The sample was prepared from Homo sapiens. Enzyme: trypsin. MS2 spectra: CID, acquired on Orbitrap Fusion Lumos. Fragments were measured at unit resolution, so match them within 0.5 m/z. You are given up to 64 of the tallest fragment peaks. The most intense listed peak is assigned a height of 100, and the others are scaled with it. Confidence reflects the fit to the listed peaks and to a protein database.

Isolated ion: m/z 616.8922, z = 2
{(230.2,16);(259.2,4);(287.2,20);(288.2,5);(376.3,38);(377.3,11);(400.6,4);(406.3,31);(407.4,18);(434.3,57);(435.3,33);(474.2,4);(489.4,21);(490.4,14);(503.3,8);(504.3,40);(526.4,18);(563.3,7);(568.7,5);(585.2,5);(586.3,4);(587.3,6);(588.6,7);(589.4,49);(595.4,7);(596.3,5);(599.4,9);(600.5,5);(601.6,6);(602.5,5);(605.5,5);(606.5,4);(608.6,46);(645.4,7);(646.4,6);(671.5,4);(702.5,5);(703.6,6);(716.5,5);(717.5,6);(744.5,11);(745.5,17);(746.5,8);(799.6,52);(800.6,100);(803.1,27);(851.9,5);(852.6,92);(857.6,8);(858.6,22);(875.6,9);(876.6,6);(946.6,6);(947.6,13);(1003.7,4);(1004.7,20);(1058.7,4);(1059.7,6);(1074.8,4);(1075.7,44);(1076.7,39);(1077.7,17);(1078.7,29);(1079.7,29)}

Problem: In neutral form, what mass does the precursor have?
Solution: Neutral mass = 2 × (m/z − 1.00728) = 1231.770 Da.

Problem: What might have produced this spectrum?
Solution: [TMT6plex]-GFPNVLK[TMT6plex]
P(correct): 98%
Alternative assignments: none found

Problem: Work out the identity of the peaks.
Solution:
y(1) +K[TMT6plex]	376.3
y(2) +L	489.4
y(3) +V	588.6
y(4) +N	702.5
y(5) +P	799.6
y(6) +F	946.6
b(1) +[TMT6plex]-G	287.2
b(2) +F	434.3
b(4) +PN	645.4
b(5) +V	744.5
b(6) +L	857.6
a(1)	259.2
a(2)	406.3
a(3)	503.3
a(5)	716.5
y(1) iso1	377.3

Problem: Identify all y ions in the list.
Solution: y1, y2, y3, y4, y5 and y6.

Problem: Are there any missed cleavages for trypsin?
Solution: Zero.